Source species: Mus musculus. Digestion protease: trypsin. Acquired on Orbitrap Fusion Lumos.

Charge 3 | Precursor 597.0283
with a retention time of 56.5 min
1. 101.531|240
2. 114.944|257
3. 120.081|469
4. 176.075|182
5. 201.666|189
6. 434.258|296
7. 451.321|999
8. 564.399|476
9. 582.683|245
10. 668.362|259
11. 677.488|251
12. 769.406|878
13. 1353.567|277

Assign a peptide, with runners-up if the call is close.
- [+304.2071]-EFSTLTELLK[+304.2071]: 99%

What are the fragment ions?
y1: 451.321
b4: 769.406
y2: 564.399
immonium F: 120.081
b1: 434.258
b3: 668.362
y3: 677.488

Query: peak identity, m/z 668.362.
Ion b3 is the peak at m/z 668.362: the first 3 residues (EFS), charge 1+.

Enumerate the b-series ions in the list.
b1, b3 and b4.